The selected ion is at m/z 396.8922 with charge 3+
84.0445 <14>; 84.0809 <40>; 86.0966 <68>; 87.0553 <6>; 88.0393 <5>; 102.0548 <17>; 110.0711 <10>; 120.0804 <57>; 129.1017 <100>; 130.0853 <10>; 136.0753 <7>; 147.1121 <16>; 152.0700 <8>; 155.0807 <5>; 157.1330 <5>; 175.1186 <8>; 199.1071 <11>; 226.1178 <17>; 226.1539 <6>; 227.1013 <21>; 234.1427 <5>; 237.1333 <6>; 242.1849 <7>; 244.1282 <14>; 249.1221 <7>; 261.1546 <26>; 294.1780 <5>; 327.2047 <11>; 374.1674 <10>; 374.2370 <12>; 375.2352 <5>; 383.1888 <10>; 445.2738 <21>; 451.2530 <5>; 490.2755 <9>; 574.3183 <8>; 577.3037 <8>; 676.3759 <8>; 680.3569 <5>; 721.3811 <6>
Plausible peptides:
1) LKPEFEALNK - 99%
Modifications: none | Elemental formula: C55H89N13O16 | Monoisotopic mass: 1187.6550 Da | Precursor mass error: -0.2 ppm | Explained intensity: 77%
Assignments: y1-H2O = 129.10; imm L/I = 86.10; imm F = 120.08; imm K-NH3 = 84.08; y2 = 261.15; y4 = 445.27; int PE = 227.10; imm E = 102.05; y1 = 147.11; y2-NH3 = 244.13; imm E-H2O = 84.04; y3 = 374.24; int PE-CO = 199.11; y1-NH3 = 130.09; int PEF = 374.17; y5 = 574.32; b2 = 242.18; imm N = 87.06; int KP = 226.15; y6 = 721.38; b4-NH3 = 451.25

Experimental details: Species sampled: Saccharomyces cerevisiae. Conditions of this sample: material: whole cell lysate, affinity pulldown eluate; medium: YPD; time: mid-exponential phase. The digesting enzyme was trypsin. MS instrument: Q Exactive.